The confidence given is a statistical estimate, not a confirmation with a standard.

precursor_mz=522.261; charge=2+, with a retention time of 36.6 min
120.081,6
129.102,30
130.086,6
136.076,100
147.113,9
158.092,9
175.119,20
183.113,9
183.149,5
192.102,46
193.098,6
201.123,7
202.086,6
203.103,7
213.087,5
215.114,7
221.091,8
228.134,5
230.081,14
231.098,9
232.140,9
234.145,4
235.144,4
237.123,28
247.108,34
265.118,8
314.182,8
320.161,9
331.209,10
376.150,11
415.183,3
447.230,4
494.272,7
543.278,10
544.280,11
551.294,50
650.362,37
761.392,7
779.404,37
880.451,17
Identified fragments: 175.119 y(1); 232.140 y(2); 331.209 y(3); 494.272 y(4); 551.294 y(5); 650.362 y(6); 779.404 y(7); 880.451 y(8); 265.118 b(2); 158.092 y(1)-NH3; 215.114 y(2)-NH3; 314.182 y(3)-NH3; 761.392 y(7)-H2O; 247.108 b(2)-H2O; 376.150 b(3)-H2O; 237.123 a(2); 193.098 int. GY-CO; 203.103 int. TE-CO; 213.087 int. TE-H2O; 221.091 int. GY; 231.098 int. TE; 320.161 int. VGY; 136.076 imm Y
Call: YTEVGYVGR (0.99)
Molecular formula: C47H70N12O15; Explained intensity: 71%; Backbone bonds with an ion: 8 of 8; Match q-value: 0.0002; From protein: ATP-dependent protease ATPase subunit HslU (hslU, Q73NE3); Protein positions: 90-98; Taxon: Treponema denticola; Observed mass: 1042.507 Da

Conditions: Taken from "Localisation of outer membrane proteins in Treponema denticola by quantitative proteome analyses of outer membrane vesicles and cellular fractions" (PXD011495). This sample is of Treponema denticola ATCC 35405 origin. Sample conditions: strain: ATCC 35405. The enzyme used for digestion was trypsin. Run on Q Exactive.